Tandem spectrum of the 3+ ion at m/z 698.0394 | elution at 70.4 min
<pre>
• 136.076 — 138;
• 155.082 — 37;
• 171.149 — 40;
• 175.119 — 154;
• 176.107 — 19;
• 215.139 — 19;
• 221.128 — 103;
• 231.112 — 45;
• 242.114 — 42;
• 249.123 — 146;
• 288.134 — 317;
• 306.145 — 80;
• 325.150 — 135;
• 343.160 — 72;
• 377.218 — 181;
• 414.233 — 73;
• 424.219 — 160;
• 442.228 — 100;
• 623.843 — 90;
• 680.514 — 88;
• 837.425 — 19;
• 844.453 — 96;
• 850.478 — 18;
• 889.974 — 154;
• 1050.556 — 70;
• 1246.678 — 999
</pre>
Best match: FTGVPGSTVPVAETVEAFKR
Estimated confidence: 90%
Mods: none
Molecular formula: C95H150N24O29
Calculated mass: 2091.1001 Da
Mass error: -1.8 ppm
Backbone bonds with an ion: 7 of 19
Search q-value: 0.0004
Fragment assignments:
ion	m/z
int. PG	155.082
y1	175.119
a2	221.128
b2-18	231.112
int. PGS	242.114
b2	249.123
b3-18	288.134
b3	306.145
int. PGST	343.160
int. PGSTV	442.228
y11^2	623.843
y16^2	844.453
y7	850.478
y9	1050.556
y11	1246.678

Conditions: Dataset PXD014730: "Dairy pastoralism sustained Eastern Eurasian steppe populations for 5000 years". Conditions of this sample: organism: Homo sapiens (ancient); material: dental calculus; extract: demineralized, SP3 protein extraction. Protease: trypsin. Spectrometer: Q Exactive.